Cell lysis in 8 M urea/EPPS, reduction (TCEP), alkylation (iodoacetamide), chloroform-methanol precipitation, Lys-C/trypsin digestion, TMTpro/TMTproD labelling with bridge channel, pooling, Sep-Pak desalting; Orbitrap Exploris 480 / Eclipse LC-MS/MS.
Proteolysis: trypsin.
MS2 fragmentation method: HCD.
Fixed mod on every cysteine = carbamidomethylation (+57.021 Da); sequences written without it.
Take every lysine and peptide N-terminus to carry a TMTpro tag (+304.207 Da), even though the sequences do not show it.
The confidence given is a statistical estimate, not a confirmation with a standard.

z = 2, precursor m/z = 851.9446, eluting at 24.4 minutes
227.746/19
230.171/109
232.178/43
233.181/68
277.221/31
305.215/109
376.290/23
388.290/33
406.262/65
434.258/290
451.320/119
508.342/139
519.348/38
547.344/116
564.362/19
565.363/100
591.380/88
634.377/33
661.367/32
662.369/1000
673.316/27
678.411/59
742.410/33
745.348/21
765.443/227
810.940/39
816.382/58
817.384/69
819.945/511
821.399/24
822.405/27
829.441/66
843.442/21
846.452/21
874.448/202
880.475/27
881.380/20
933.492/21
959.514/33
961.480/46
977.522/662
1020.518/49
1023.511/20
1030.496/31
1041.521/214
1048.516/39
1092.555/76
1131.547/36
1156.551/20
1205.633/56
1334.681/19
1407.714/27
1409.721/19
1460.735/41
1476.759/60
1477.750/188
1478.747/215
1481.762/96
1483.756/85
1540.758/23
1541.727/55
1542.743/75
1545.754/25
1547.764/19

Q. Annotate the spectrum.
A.
305.215 whole tag
406.262 a1
434.258 b1
451.320 y1
508.342 y2
519.348 a2
547.344 b2
591.380 y3-CH4SO
634.377 a3
662.369 b3
678.411 y4-CH4SO
742.410 y4
765.443 y5-CH4SO
819.945 precursor-CH4SO^2
829.441 y5
846.452 a5
874.448 b5
880.475 y6-CH4SO
933.492 a6
961.480 b6
977.522 y7-CH4SO
1020.518 a7
1023.511 y7-H2O
1030.496 b7-H2O
1041.521 y7
1048.516 b7
1092.555 y8-CH4SO
1131.547 b8-CH4SO
1156.551 y8
1205.633 y9-CH4SO

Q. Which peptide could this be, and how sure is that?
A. ELDPDSSM(ox)GK
Confidence: 99%

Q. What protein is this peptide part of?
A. Bargin (BARGIN, Q6ZT62), residues 95 to 104 (not unique: other genes encoding it, 1).

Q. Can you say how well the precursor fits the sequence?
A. m/z calculated: 851.9443. Resulting error: +0.4 ppm.

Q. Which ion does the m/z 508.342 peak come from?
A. The signal at m/z 508.342 corresponds to y2, namely the last 2 residues (GK), charge 1+.

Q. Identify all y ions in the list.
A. y1, y2, y4, y5, y7 and y8.